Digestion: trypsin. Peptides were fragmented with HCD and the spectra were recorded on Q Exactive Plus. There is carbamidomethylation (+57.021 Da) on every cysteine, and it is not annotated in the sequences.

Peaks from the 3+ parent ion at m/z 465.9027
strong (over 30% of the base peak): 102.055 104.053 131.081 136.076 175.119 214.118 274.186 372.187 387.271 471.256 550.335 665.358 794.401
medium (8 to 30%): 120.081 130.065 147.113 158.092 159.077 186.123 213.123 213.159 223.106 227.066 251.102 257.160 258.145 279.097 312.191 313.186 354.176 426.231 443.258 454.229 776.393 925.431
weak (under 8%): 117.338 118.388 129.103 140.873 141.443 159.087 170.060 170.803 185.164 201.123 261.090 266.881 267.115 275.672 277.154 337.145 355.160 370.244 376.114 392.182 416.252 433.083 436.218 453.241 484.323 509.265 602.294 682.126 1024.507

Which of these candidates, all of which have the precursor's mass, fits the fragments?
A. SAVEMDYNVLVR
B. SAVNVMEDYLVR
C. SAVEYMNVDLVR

Pick B, SAVNVMEDYLVR.

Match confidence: 0.99
Interpreted peaks: 175.119 [y1], 274.186 [y2], 387.271 [y3], 550.335 [y4], 275.672 [y4++], 665.358 [y5], 794.401 [y6], 925.431 [y7], 1024.507 [y8], 159.077 [b2], 258.145 [b3], 372.187 [b4], 471.256 [b5], 602.294 [b6], 158.092 [y1-NH3], 257.160 [y2-NH3], 370.244 [y3-NH3], 776.393 [y6-H2O], 354.176 [b4-H2O], 355.160 [b4-NH3], 453.241 [b5-H2O], 454.229 [b5-NH3], 131.081 [a2], 443.258 [a5], 185.164 [internal LV-CO], 186.123 [internal VN-CO], 213.159 [internal LV], 214.118 [internal VN], 251.102 [internal DY-CO], 261.090 [internal ME], 277.154 [internal YL], 279.097 [internal DY], 313.186 [internal VNV], 376.114 [internal MED], 392.182 [internal DYL], 102.055 [Imm-E], 104.053 [Imm-M], 136.076 [Imm-Y]